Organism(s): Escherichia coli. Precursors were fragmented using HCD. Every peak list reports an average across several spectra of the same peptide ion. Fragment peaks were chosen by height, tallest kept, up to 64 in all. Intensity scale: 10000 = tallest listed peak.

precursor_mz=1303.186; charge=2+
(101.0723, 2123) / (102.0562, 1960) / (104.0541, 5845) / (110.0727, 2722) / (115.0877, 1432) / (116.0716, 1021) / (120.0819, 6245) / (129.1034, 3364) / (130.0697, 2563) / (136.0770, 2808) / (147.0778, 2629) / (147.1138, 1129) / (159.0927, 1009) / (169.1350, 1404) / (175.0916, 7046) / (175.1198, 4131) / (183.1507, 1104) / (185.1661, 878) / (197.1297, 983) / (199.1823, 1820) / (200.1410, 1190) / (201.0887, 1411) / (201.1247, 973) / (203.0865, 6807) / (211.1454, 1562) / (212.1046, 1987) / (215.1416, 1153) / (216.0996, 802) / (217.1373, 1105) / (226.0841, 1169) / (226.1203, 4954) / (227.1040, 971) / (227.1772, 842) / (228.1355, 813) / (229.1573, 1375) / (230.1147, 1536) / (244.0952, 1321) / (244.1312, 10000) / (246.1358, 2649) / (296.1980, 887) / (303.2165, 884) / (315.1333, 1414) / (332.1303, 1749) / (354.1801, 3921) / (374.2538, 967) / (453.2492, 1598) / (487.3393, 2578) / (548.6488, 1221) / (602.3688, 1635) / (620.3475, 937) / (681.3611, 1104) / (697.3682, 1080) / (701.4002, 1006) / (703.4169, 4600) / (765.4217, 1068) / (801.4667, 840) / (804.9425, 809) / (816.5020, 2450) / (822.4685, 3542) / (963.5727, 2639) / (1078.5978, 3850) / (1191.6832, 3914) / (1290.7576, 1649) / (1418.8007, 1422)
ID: SLATKM(+15.99)AENPQQVLDFLTDLAKR
Reliability: 99%
Formula: C113H189N31O37S; Theoretical neutral mass: 2604.3581 Da; Share of listed intensity explained: 43%; Backbone bonds with an ion: 14 of 22; Protein match: Oligopeptidase A (prlC, P27298); Position in protein: 282-304; Taxon: Escherichia coli
Labelled peaks: 101.0723: Imm-Q, 102.0562: Imm-E, 104.0541: Imm-M, 120.0819: Imm-F, 175.1198: y1, 201.1247: b2, 303.2165: y2, 315.1333: internal-AEN, 354.1801: internal-PQQ, 374.2538: y3, 453.2492: internal-PQQV, 487.3393: y4, 602.3688: y5, 681.3611: internal-PQQVLD, 701.4002: y12-NH3++, 703.4169: y6, 765.4217: y13-NH3++, 816.5020: y7, 822.4685: y14++, 963.5727: y8, 1078.5978: y9, 1191.6832: y10, 1290.7576: y11, 1418.8007: y12